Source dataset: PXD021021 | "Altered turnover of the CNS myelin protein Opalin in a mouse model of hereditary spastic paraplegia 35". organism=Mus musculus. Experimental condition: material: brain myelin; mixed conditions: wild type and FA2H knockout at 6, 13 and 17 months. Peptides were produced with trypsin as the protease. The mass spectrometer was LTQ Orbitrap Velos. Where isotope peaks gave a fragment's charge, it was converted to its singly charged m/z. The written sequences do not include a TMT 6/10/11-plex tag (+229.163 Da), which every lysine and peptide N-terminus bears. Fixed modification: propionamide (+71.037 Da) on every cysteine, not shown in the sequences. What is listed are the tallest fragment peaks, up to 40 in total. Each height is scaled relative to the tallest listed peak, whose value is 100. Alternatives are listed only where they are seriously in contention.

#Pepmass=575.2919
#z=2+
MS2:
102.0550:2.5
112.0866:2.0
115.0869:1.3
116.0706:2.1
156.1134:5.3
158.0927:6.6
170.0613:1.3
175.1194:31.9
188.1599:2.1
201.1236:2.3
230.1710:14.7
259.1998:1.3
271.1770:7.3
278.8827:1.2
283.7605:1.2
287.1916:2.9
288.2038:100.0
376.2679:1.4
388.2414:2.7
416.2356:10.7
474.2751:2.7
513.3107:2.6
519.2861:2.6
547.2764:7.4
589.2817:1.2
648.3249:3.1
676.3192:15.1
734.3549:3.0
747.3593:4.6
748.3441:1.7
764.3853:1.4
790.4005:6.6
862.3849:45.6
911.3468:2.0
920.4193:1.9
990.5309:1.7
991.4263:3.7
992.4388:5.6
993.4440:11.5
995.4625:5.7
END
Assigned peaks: imm. E at 102.0550; imm. R-NH3 at 112.0866; y1-NH3 at 158.0927; y1 at 175.1194; whole tag at 230.1710; a1 at 259.1998; y2-NH3 at 271.1770; b1 at 287.1916; y2 at 288.2038; a2 at 388.2414; b2 at 416.2356; a3 at 519.2861; b3 at 547.2764; a4 at 648.3249; b4 at 676.3192; y6 at 734.3549; b5 at 747.3593; b6 at 862.3849
Assignment: GEMEADIR
Est. probability: 0.99
PTMs: only the fixed ones | Formula: C44[13C]4H81N12[15N]O17S | Theoretical neutral mass: 1148.5699 Da | Mass error: -0.5 ppm | Share of listed intensity explained: 80% | From protein: MAGUK p55 subfamily member 2 (Mpp2, Q9WV34) | Taxon: Mus musculus | Observed mass: 1148.569 Da